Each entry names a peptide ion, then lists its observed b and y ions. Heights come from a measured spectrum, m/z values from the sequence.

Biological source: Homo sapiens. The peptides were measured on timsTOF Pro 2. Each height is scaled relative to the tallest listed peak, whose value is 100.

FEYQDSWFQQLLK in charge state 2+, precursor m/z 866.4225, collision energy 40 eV
mz:277.12; int:66; id:b2,
mz:373.28; int:67; id:y3,
mz:440.18; int:100; id:b3,
mz:501.34; int:13; id:y4,
mz:568.24; int:26; id:b4,
mz:629.40; int:65; id:y5,
mz:683.27; int:53; id:b5,
mz:776.47; int:100; id:y6,
mz:962.55; int:52; id:y7,
mz:1049.58; int:39; id:y8,
mz:1103.45; int:40; id:b8,
mz:1164.60; int:54; id:y9,
mz:1292.66; int:38; id:y10,
mz:1455.73; int:14; id:y11

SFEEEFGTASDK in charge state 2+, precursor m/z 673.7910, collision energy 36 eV
mz:235.11; int:67; id:b2,
mz:262.14; int:14; id:y2,
mz:349.17; int:67; id:y3,
mz:364.15; int:59; id:b3,
mz:420.21; int:29; id:y4,
mz:493.19; int:48; id:b4,
mz:521.26; int:40; id:y5,
mz:578.28; int:64; id:y6,
mz:622.24; int:22; id:b5,
mz:725.35; int:100; id:y7,
mz:769.30; int:35; id:b6,
mz:854.39; int:54; id:y8,
mz:983.43; int:54; id:y9,
mz:998.41; int:31; id:b9,
mz:1112.47; int:40; id:y10

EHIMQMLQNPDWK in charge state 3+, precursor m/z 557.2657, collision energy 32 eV
mz:267.11; int:100; id:b2,
mz:330.16; int:67; id:y5^2,
mz:333.19; int:59; id:y2,
mz:380.19; int:49; id:b3,
mz:448.22; int:60; id:y3,
mz:511.23; int:60; id:b4,
mz:545.27; int:95; id:y4,
mz:639.29; int:71; id:b5,
mz:659.31; int:53; id:y5,
mz:770.33; int:83; id:b6,
mz:787.37; int:32; id:y6,
mz:883.42; int:51; id:b7,
mz:900.46; int:58; id:y7,
mz:1031.50; int:11; id:y8,
mz:1125.52; int:73; id:b9

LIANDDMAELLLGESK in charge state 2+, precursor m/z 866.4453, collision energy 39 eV
mz:298.21; int:66; id:b3,
mz:412.26; int:21; id:b4,
mz:420.21; int:50; id:y4,
mz:527.28; int:36; id:b5,
mz:533.29; int:100; id:y5,
mz:642.31; int:44; id:b6,
mz:646.38; int:50; id:y6,
mz:759.46; int:71; id:y7,
mz:773.35; int:40; id:b7,
mz:844.39; int:38; id:b8,
mz:888.50; int:44; id:y8,
mz:959.54; int:60; id:y9,
mz:973.43; int:58; id:b9,
mz:1086.51; int:31; id:b10,
mz:1090.58; int:38; id:y10,
mz:1199.60; int:14; id:b11,
mz:1205.61; int:43; id:y11,
mz:1320.64; int:63; id:y12,
mz:1505.72; int:16; id:y14

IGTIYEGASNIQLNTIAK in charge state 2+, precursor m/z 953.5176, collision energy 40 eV
mz:218.15; int:62; id:y2,
mz:272.16; int:71; id:b3,
mz:331.23; int:26; id:y3,
mz:385.24; int:39; id:b4,
mz:432.28; int:36; id:y4,
mz:546.32; int:31; id:y5,
mz:548.31; int:36; id:b5,
mz:659.41; int:100; id:y6,
mz:677.35; int:37; id:b6,
mz:734.37; int:30; id:b7,
mz:787.47; int:31; id:y7,
mz:805.41; int:61; id:b8,
mz:892.44; int:18; id:b9,
mz:900.55; int:47; id:y8,
mz:1006.48; int:25; id:b10,
mz:1014.59; int:29; id:y9,
mz:1101.63; int:42; id:y10,
mz:1119.57; int:25; id:b11,
mz:1172.66; int:5; id:y11,
mz:1229.68; int:19; id:y12,
mz:1247.63; int:10; id:b12,
mz:1358.73; int:7; id:y13,
mz:1360.71; int:21; id:b13,
mz:1521.79; int:5; id:y14

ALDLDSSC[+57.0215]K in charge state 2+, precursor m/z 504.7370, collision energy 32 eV
mz:300.16; int:34; id:b3,
mz:307.14; int:69; id:y2,
mz:394.18; int:26; id:y3,
mz:481.21; int:64; id:y4,
mz:596.23; int:38; id:y5,
mz:709.32; int:37; id:y6,
mz:824.35; int:100; id:y7,
mz:937.43; int:20; id:y8

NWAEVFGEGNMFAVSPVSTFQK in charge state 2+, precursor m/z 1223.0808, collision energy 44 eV
mz:301.13; int:71; id:b2,
mz:501.21; int:70; id:b4,
mz:523.29; int:80; id:y4,
mz:600.28; int:97; id:b5,
mz:610.32; int:67; id:y5,
mz:747.35; int:55; id:b6,
mz:804.37; int:43; id:b7,
mz:806.44; int:100; id:y7,
mz:893.47; int:89; id:y8,
mz:933.41; int:61; id:b8,
mz:990.43; int:30; id:b9,
mz:992.54; int:34; id:y9,
mz:1063.58; int:42; id:y10,
mz:1104.47; int:82; id:b10,
mz:1210.65; int:56; id:y11,
mz:1235.52; int:31; id:b11,
mz:1341.69; int:43; id:y12,
mz:1382.58; int:51; id:b12,
mz:1512.75; int:11; id:y14,
mz:1552.69; int:35; id:b14,
mz:1639.72; int:19; id:b15

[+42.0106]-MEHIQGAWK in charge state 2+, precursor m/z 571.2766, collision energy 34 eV
mz:333.19; int:46; id:y2,
mz:404.23; int:39; id:y3,
mz:440.16; int:100; id:b3,
mz:553.24; int:32; id:b4,
mz:589.31; int:38; id:y5,
mz:681.30; int:9; id:b5,
mz:702.39; int:41; id:y6,
mz:738.32; int:25; id:b6,
mz:809.36; int:16; id:b7,
mz:839.45; int:36; id:y7,
mz:968.49; int:14; id:y8

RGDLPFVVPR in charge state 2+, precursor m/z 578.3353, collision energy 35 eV
mz:272.17; int:51; id:y2,
mz:329.16; int:100; id:b3,
mz:371.24; int:54; id:y3,
mz:442.24; int:60; id:b4,
mz:470.31; int:37; id:y4,
mz:539.29; int:14; id:b5,
mz:617.38; int:39; id:y5,
mz:686.36; int:96; id:b6,
mz:714.43; int:34; id:y6,
mz:785.43; int:78; id:b7,
mz:827.51; int:96; id:y7,
mz:884.50; int:63; id:b8,
mz:942.54; int:28; id:y8,
mz:981.55; int:80; id:b9,
mz:999.56; int:65; id:y9

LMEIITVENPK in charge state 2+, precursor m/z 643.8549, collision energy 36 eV
mz:358.21; int:87; id:y3,
mz:374.17; int:100; id:b3,
mz:487.25; int:73; id:y4,
mz:487.26; int:93; id:b4,
mz:687.37; int:65; id:y6,
mz:800.45; int:64; id:y7,
mz:800.46; int:86; id:b7,
mz:913.54; int:70; id:y8,
mz:1042.58; int:61; id:y9,
mz:1043.54; int:28; id:b9

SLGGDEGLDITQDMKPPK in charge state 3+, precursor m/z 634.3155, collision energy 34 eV
mz:244.17; int:34; id:y2,
mz:341.22; int:93; id:y3,
mz:469.31; int:25; id:y4,
mz:559.24; int:43; id:b6,
mz:600.35; int:25; id:y5,
mz:671.86; int:95; id:y12^2,
mz:715.38; int:26; id:y6,
mz:729.34; int:31; id:b8,
mz:736.38; int:57; id:y13^2,
mz:793.89; int:39; id:y14^2,
mz:822.40; int:40; id:y15^2,
mz:843.44; int:7; id:y7,
mz:844.37; int:40; id:b9,
mz:850.91; int:100; id:y16^2,
mz:944.49; int:97; id:y8,
mz:1057.57; int:52; id:y9,
mz:1172.60; int:40; id:y10,
mz:1301.59; int:7; id:b13,
mz:1342.70; int:66; id:y12

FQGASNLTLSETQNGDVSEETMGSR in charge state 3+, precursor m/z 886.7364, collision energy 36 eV
mz:262.15; int:21; id:y2,
mz:276.13; int:63; id:y5^2,
mz:276.13; int:49; id:b2,
mz:333.16; int:22; id:b3,
mz:450.21; int:48; id:y4,
mz:498.23; int:27; id:y9^2,
mz:551.26; int:55; id:y5,
mz:605.27; int:83; id:b6,
mz:641.27; int:73; id:y12^2,
mz:680.30; int:36; id:y6,
mz:705.30; int:62; id:y13^2,
mz:718.35; int:31; id:b7,
mz:755.83; int:98; id:y14^2,
mz:809.35; int:48; id:y7,
mz:819.40; int:53; id:b8,
mz:820.35; int:57; id:y15^2,
mz:863.86; int:100; id:y16^2,
mz:896.38; int:44; id:y8,
mz:920.40; int:25; id:y17^2,
mz:932.48; int:30; id:b9,
mz:995.45; int:23; id:y9,
mz:1019.52; int:7; id:b10,
mz:1027.47; int:52; id:y19^2,
mz:1110.47; int:45; id:y10,
mz:1148.56; int:8; id:b11,
mz:1167.49; int:19; id:y11,
mz:1249.61; int:21; id:b12,
mz:1281.54; int:9; id:y12,
mz:1409.60; int:55; id:y13,
mz:1491.71; int:38; id:b14,
mz:1548.73; int:9; id:b15,
mz:1663.76; int:50; id:b16

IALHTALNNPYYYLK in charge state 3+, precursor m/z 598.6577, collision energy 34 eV
mz:260.20; int:40; id:y2,
mz:304.18; int:55; id:b6^2,
mz:423.26; int:82; id:y3,
mz:423.72; int:60; id:y6^2,
mz:435.27; int:50; id:b4,
mz:474.77; int:67; id:b9^2,
mz:523.29; int:36; id:b10^2,
mz:536.32; int:71; id:b5,
mz:586.32; int:22; id:y4,
mz:607.36; int:100; id:b6,
mz:720.44; int:31; id:b7,
mz:749.39; int:28; id:y5,
mz:834.48; int:52; id:b8,
mz:846.44; int:75; id:y6,
mz:948.53; int:36; id:b9,
mz:960.48; int:30; id:y7,
mz:1258.65; int:47; id:y10